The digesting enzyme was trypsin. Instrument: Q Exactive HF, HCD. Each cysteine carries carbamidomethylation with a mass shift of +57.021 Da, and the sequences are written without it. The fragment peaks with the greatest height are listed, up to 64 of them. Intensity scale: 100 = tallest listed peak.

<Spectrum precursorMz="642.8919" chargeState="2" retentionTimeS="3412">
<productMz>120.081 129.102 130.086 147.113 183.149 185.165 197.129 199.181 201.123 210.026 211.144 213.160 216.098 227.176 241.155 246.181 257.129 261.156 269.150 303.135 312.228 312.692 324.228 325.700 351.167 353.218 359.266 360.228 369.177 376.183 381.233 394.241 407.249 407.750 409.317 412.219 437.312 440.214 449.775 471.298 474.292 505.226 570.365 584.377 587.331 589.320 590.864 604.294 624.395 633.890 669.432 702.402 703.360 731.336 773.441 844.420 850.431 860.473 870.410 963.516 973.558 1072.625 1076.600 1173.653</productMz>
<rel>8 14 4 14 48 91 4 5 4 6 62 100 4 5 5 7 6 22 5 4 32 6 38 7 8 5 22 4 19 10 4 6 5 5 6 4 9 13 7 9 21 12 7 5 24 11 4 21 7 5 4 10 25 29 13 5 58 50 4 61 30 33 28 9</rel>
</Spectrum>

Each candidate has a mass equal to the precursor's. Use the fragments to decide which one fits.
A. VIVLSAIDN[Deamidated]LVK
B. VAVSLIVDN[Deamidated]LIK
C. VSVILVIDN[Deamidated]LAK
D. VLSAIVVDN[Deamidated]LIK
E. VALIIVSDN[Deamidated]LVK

Candidate A.

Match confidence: 0.99
Ions assigned: y1 = 147.113 | y2 = 246.181 | y3 = 359.266 | y4 = 474.292 | y5 = 589.320 | y6 = 702.402 | y7 = 773.441 | y8 = 860.473 | y9 = 973.558 | y10 = 1072.625 | b2 = 213.160 | b3 = 312.228 | y1-H2O = 129.102 | y1-NH3 = 130.086 | a2 = 185.165 | prec-H2O++ = 633.890